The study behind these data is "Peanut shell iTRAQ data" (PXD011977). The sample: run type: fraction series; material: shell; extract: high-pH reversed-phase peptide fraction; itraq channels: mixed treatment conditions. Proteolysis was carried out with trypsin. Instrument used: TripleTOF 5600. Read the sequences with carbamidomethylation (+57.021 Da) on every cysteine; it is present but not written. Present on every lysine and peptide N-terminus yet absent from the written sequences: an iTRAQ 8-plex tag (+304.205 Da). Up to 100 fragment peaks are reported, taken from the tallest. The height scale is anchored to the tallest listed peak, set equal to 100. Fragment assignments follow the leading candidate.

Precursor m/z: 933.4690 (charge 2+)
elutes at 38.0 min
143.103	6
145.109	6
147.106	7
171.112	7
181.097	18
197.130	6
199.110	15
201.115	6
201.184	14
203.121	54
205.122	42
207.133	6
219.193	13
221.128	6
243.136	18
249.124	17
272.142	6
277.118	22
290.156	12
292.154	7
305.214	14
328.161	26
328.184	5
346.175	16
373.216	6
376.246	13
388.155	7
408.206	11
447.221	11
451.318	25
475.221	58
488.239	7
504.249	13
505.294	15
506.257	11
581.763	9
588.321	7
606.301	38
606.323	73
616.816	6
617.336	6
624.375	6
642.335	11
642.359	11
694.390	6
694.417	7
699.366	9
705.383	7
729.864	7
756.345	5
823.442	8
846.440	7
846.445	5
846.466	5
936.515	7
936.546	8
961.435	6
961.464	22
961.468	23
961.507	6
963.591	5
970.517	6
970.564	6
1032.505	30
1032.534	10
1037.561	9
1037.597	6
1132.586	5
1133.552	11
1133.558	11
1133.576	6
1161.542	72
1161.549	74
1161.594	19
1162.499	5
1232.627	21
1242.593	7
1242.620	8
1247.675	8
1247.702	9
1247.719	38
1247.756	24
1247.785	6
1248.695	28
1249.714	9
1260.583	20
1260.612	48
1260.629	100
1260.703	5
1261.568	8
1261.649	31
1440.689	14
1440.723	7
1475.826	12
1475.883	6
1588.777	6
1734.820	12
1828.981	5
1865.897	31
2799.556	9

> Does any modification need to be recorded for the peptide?
Nope.

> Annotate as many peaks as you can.
408.206 y3 +FEI, 606.323 y5 +PT, 705.383 y6 +V, 376.246 b1 +A, 505.294 b2 +E, 642.359 b3 +H, 699.366 b4 +G, 846.440 b5 +F, 961.468 b6 +D, 1032.505 b7 +A, 1161.549 b8 +E, 1260.612 b9 +V, 729.864 b11^2 +PT, 1734.820 b13 +FE, 243.136 y2-H2O, 1242.593 b9-H2O, 1440.723 b11-H2O, 1133.552 a8, 1232.627 a9, 346.175 int(PTF), 475.221 int(PTFE), 305.214 cleaved tag

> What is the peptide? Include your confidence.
{"AEHGFDAEVPTFEI": "99%"}